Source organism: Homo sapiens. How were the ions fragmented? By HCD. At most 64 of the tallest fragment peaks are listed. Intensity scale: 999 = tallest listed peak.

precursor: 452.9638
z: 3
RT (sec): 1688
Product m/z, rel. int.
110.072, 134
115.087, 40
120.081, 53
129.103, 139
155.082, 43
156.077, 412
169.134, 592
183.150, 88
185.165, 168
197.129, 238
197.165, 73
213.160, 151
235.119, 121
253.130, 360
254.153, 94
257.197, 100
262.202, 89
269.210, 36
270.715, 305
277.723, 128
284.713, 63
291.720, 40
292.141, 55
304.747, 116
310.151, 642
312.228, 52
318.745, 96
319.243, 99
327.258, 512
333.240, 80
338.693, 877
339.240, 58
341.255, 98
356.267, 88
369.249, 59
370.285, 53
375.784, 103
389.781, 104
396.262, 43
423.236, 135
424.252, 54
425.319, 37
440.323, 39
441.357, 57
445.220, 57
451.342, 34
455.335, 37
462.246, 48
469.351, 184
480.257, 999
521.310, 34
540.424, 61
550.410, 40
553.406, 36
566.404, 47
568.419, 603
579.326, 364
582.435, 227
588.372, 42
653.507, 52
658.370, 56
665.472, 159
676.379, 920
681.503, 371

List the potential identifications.
KKVIVIPVGIGPH [confident, 99%]

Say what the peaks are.
480.26 → y5
676.38 → y7
338.69 → y7 2+
310.15 → y3
568.42 → b5
169.13 → internal PV-CO
156.08 → y1
681.50 → b6
579.33 → y6
253.13 → y2
197.13 → internal PV
469.35 → b4
185.17 → internal VI-CO
213.16 → internal VI
129.10 → b2 2+
423.24 → y4
110.07 → imm(H)
235.12 → y2-H2O
389.78 → b7 2+
257.20 → b2
341.26 → b6 2+
254.15 → internal PVG
356.27 → b3
284.71 → b5 2+
540.42 → a5
339.24 → b3-NH3
441.36 → a4
292.14 → y3-H2O
653.51 → a6
312.23 → internal VIV
155.08 → internal GP
550.41 → b5-H2O
440.32 → internal KVIV
451.34 → b4-H2O
521.31 → internal PVGIGP

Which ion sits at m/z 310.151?
Assignment for m/z 310.151: y3, i.e. the last 3 residues (GPH), charge 1+.

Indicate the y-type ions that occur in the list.
y1, y2, y3, y4, y5, y6 and y7.

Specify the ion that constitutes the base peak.
The peak at m/z 480.257 comes from y5, that is, the last 5 residues (GIGPH), charge 1+.

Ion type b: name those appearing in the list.
b2, b3, b4, b5, b6 and b7.